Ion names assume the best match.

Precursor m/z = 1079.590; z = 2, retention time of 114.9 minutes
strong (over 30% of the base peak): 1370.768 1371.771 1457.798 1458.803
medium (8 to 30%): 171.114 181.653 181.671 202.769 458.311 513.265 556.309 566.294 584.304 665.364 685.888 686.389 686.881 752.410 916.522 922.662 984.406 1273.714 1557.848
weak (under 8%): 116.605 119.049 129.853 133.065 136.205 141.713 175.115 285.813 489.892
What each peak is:
| m/z | ion |
|---|---|
| 171.114 | b2 |
| 458.311 | y4 |
| 584.304 | b7-H2O |
| 685.888 | y12++ |
| 686.389 | y12++ M+1 |
| 1273.714 | y11 |
| 1370.768 | y12 |
| 1371.771 | y12 M+1 |
| 1457.798 | y13 |
| 1458.803 | y13 M+1 |
Plausible peptides:
* VAATGTTVSPPLFESLELLGR, 0.90
Modifications: none | Molecular formula: C97H160N24O31 | Intensity explained: 69% | Protein: Glutamate--tRNA ligase (gltX, P9WFV9) | Position in protein: 453-473 | Species: Mycobacterium tuberculosis | Measured neutral mass: 2157.165 Da

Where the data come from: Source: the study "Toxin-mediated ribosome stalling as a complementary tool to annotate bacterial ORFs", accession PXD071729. The material is from Mycobacterium tuberculosis H37Rv. Enzyme used for proteolysis: trypsin. Mass spectrometer used: Orbitrap Eclipse.